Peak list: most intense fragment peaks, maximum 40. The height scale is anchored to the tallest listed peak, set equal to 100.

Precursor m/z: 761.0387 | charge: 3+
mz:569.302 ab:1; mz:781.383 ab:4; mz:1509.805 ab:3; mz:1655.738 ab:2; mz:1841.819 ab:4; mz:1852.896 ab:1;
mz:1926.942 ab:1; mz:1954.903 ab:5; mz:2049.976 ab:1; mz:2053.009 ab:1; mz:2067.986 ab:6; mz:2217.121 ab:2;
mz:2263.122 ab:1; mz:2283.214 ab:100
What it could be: {"DISLHSVLHSQTGPVNQM[Oxidation]SSK": "60%"}
Marked peaks:
  1852.90 y17
  2053.01 y19

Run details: Species: Mus musculus. Proximity-biotinylated lysates (1 mg) digested with LysC/trypsin; biotinylated peptides enriched with anti-biotin antibody beads; C18 Stage tips; nanoElute C18 90 min gradient; timsTOF Pro positive mode PASEF. Recorded for this sample: treatment: proximity-dependent biotinylation of Lima1 interactors; extract: anti-biotin antibody enrichment of biotinylated peptides. The proteins had been digested by trypsin. Recorded on timsTOF Pro. Fragment m/z values are singly charged equivalents where a charge could be assigned, and as recorded otherwise.